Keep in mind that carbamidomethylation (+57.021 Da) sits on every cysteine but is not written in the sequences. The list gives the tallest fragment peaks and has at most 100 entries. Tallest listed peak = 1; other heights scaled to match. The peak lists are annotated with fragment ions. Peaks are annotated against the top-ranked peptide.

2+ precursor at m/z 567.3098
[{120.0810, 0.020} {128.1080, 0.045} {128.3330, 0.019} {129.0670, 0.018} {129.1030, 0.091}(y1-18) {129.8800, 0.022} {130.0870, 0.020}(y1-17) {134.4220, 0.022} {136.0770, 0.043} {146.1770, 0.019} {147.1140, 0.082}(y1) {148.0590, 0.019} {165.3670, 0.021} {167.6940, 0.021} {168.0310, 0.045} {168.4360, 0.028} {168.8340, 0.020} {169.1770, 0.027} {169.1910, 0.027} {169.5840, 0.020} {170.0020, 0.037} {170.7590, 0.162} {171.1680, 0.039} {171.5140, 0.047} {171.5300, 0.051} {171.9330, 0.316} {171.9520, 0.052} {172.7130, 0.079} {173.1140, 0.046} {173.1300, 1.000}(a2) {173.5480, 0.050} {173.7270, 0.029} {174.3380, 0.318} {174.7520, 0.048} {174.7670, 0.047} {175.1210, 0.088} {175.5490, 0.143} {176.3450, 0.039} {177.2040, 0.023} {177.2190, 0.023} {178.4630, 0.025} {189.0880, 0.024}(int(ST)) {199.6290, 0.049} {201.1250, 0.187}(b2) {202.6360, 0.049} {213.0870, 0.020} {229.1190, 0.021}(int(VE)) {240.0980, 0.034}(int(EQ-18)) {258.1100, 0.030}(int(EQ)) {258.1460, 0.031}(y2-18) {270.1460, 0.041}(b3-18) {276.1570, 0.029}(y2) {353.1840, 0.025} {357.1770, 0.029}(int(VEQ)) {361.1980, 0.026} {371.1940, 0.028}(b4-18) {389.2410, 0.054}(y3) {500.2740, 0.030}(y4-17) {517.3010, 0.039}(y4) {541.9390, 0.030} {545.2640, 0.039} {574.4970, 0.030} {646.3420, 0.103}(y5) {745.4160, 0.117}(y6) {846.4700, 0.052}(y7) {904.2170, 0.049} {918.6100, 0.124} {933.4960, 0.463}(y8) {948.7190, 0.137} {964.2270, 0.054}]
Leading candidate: SISTVEQIEK
Estimated probability: 99%
PTMs: none
Formula: C48H84N12O19
Precursor mass error: +6.6 ppm
Share of listed intensity explained: 48%
Bond coverage: 8 of 9
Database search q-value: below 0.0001
Neutral mass: 1132.605 Da
Stretches of unproven order: S1-I2

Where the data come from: The specimen is from Arabidopsis thaliana. Recorded for this sample: strain: Col-0; genotype: wild type; material: seedlings (cotyledons); treatment: lincomycin; time: 6 days after sowing; extract: soluble protein fraction. Protease for the digest: trypsin. Analysis was carried out on Q Exactive.